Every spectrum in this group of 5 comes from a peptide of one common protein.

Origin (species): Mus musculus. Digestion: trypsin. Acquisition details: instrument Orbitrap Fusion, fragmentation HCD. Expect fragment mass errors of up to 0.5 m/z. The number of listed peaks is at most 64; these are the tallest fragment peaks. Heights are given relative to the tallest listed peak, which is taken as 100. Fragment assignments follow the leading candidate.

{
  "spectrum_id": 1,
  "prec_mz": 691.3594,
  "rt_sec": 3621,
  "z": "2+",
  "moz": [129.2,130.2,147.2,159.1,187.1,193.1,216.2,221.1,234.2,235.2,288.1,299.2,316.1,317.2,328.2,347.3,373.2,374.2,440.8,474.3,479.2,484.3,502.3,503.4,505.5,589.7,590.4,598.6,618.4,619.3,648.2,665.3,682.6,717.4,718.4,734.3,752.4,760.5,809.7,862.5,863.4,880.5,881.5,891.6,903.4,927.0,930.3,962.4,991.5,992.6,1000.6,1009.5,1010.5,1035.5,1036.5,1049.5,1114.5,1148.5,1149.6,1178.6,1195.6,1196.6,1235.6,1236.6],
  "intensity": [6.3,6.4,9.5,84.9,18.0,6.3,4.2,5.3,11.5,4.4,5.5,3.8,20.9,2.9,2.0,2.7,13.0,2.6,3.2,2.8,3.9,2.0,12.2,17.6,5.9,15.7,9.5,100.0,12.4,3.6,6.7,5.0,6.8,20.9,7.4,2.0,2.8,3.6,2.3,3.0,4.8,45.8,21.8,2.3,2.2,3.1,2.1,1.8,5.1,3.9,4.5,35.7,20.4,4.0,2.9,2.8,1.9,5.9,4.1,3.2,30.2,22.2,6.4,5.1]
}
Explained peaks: 147.2: y1, 234.2: y2, 347.3: y3, 503.4: y4, 618.4: y5, 717.4: y6, 880.5: y7, 440.8: y7 2+, 1009.5: y8, 1195.6: y9, 598.6: y9 2+, 187.1: b2, 373.2: b3, 502.3: b4, 665.3: b5, 1035.5: b8, 1148.5: b9, 1235.6: b10, 129.2: y1-H2O, 130.2: y1-NH3, 216.2: y2-H2O, 862.5: y7-H2O, 863.4: y7-NH3, 991.5: y8-H2O, 1178.6: y9-NH3, 484.3: b4-H2O, 474.3: a4, 374.2: b3 isotope, 619.3: y5 isotope, 718.4: y6 isotope, 881.5: y7 isotope, 1010.5: y8 isotope, 1036.5: b8 isotope, 1149.6: b9 isotope, 1196.6: y9 isotope, 1236.6: b10 isotope
Candidate: SVWEYVDRLSK [99%]

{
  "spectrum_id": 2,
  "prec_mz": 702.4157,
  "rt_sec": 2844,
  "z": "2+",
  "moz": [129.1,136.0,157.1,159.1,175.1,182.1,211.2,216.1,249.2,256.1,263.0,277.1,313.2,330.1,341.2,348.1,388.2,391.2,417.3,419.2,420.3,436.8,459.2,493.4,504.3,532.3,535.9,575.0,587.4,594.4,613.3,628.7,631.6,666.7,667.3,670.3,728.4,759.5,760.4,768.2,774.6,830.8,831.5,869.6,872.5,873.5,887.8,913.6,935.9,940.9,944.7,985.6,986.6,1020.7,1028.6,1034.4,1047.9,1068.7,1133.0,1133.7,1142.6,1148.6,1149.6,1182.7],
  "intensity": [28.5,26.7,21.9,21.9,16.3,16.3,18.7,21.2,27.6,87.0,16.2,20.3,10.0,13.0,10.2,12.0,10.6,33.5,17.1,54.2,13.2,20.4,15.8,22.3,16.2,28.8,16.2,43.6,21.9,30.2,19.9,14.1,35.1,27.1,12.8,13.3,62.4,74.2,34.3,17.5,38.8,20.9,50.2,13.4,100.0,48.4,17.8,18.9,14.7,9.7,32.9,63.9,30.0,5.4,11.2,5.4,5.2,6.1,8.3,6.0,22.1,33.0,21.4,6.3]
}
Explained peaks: 388.2: y3, 459.2: y4, 587.4: y5, 759.5: y7, 872.5: y8, 436.8: y8 2+, 985.6: y9, 493.4: y9 2+, 1148.6: y10, 575.0: y10 2+, 631.6: y11 2+, 256.1: b3, 419.2: b4, 532.3: b5, 129.1: y1-H2O, 391.2: a4, 504.3: a5, 136.0: Y immonium, 420.3: b4 isotope, 760.4: y7 isotope, 873.5: y8 isotope, 986.6: y9 isotope, 1149.6: y10 isotope
Candidate: AALYIIGDKAQLK [99%]

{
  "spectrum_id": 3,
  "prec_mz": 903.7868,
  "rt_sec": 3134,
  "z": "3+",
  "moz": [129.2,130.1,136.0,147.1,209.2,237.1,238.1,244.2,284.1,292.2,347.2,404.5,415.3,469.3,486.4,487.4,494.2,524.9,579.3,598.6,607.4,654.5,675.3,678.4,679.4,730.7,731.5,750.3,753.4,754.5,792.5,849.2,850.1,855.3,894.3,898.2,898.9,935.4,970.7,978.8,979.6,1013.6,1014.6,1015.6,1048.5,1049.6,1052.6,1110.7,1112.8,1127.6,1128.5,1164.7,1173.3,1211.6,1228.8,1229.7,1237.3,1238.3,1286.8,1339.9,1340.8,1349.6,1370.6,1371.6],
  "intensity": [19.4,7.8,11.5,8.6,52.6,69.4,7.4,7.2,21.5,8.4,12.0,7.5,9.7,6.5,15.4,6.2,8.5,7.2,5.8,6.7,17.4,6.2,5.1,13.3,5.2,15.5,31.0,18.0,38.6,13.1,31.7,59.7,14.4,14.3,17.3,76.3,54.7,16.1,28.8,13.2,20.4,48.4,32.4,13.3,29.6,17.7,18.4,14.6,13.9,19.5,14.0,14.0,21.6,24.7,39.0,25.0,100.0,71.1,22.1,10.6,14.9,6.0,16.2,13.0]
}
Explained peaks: 147.1: y1, 284.1: y2, 415.3: y3, 486.4: y4, 753.4: y7, 1013.6: y9, 1127.6: y10, 1370.6: y12, 750.3: y13 2+, 1173.3: y20 2+, 1237.3: y21 2+, 1286.8: y22 2+, 237.1: b2, 494.2: b4, 607.4: b5, 678.4: b6, 404.5: b7 2+, 935.4: b8, 1048.5: b9, 524.9: b9 2+, 1211.6: b10, 849.2: b14 2+, 978.8: b16 2+, 1112.8: b19 2+, 855.3: b22 3+, 129.2: y1-H2O, 469.3: y4-NH3, 347.2: b3-H2O, 209.2: a2, 579.3: a5, 136.0: Y immonium, 487.4: y4 isotope, 679.4: b6 isotope, 754.5: y7 isotope, 1014.6: y9 isotope, 1049.6: b9 isotope, 1128.5: y10 isotope, 1371.6: y12 isotope
Candidate: HVQELAEQLYKNENPYPAVAMHK [99%]

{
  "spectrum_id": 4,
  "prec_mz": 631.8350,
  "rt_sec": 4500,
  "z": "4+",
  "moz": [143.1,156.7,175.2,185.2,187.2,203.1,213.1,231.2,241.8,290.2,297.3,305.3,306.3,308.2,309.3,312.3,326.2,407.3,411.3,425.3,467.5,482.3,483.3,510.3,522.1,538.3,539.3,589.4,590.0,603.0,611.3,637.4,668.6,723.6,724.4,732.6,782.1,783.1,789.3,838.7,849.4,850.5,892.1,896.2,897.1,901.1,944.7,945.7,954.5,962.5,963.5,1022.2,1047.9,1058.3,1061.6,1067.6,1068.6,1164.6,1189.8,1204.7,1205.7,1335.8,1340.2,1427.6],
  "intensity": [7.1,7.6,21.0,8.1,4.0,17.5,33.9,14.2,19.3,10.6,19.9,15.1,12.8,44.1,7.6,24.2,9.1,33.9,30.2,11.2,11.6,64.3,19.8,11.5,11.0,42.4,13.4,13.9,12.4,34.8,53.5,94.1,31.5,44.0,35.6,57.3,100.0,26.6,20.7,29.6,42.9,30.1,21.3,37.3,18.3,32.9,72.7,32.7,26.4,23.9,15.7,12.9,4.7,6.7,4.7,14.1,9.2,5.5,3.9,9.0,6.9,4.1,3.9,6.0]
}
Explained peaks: 175.2: y1, 312.3: y2, 156.7: y2 2+, 411.3: y3, 482.3: y4, 241.8: y4 2+, 611.3: y5, 724.4: y6, 954.5: y8, 1067.6: y9, 1204.7: y10, 603.0: y10 2+, 1335.8: y11, 668.6: y11 2+, 732.6: y12 2+, 782.1: y13 2+, 838.7: y14 2+, 896.2: y15 2+, 944.7: y16 2+, 308.2: b3, 407.3: b4, 538.3: b5, 637.4: b6, 849.4: b8, 425.3: b8 2+, 962.5: b9, 1061.6: b10, 1189.8: b11, 901.1: b16 2+, 1022.2: b18 2+, 290.2: b3-H2O, 892.1: b16-H2O 2+, 143.1: a2, 510.3: a5, 483.3: y4 isotope, 539.3: b5 isotope, 963.5: b9 isotope, 1068.6: y9 isotope, 1205.7: y10 isotope
Candidate: GLHVMVPDIVQMHIETLEAVHR [99%]

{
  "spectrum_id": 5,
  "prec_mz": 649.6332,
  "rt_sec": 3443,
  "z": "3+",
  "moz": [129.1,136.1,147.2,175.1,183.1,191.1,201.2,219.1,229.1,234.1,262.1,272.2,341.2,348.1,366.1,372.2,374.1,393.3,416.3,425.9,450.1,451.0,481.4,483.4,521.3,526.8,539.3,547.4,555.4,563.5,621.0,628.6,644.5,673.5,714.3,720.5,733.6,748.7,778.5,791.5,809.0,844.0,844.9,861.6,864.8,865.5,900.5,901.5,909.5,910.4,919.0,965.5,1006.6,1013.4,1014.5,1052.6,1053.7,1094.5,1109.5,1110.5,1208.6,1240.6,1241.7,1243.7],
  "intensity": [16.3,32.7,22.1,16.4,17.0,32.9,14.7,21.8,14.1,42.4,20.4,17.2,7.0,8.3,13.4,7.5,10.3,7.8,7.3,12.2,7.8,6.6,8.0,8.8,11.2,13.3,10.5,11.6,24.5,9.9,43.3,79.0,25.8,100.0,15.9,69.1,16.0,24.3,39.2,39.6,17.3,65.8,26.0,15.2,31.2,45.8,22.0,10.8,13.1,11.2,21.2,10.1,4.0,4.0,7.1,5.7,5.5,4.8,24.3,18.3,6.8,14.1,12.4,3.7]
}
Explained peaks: 147.2: y1, 450.1: y3, 563.5: y4, 425.9: y7 2+, 965.5: y8, 483.4: y8 2+, 1052.6: y9, 526.8: y9 2+, 1109.5: y10, 555.4: y10 2+, 1208.6: y11, 791.5: y14 2+, 864.8: y15 2+, 900.5: y16 2+, 219.1: b2, 366.1: b3, 481.4: b4, 628.6: b12 2+, 129.1: y1-H2O, 201.2: b2-H2O, 348.1: b3-H2O, 191.1: a2, 1110.5: y10 isotope
Candidate: M[Oxidation]AFDEEVGSDSAELFRK [99%]

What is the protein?
Myotubularin-related protein 5 (Sbf1, Q6ZPE2).